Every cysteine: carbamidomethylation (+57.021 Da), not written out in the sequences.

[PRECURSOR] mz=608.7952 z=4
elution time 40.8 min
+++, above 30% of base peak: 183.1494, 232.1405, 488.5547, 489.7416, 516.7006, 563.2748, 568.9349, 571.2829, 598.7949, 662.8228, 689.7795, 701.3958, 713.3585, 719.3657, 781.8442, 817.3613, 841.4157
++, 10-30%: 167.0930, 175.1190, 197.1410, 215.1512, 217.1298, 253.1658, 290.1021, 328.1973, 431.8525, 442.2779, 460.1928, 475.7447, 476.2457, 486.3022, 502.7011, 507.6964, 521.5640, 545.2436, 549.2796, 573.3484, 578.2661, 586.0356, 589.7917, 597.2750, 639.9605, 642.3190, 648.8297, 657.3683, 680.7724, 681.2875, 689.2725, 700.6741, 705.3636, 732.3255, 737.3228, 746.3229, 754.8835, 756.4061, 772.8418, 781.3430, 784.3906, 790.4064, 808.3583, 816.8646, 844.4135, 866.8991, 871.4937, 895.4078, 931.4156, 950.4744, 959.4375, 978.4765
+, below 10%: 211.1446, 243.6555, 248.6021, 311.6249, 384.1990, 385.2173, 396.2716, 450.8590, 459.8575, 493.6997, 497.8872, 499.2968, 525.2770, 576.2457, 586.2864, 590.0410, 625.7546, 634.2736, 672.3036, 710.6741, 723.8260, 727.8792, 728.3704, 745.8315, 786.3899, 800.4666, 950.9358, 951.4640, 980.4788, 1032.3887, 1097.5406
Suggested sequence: unknown

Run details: Sample source (organism): Caulobacter vibrioides. Enzyme: trypsin. Instrument: Q Exactive Plus, HCD.